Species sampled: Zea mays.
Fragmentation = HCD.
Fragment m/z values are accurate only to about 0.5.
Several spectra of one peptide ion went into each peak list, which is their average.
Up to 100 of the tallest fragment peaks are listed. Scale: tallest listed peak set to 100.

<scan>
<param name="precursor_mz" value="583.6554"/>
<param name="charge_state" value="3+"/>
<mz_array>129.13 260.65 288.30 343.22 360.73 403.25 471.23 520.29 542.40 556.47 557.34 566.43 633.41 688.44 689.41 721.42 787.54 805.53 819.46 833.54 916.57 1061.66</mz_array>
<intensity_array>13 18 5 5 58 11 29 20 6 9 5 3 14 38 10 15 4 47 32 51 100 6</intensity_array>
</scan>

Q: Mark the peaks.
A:
m/z 288.30: y(4)++
m/z 688.44: y(5) +L
m/z 819.46: y(6) +M
m/z 916.57: y(7) +P
m/z 520.29: b(4)
m/z 260.65: b(4)++
m/z 633.41: b(5) +I
m/z 360.73: b(6)++ +S
m/z 833.54: b(7) +L
m/z 1061.66: b(9) +PM
m/z 129.13: y(1)-H2O
m/z 689.41: y(5) isotope

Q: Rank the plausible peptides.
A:
#1 HRPEISLPMLELWK (99%)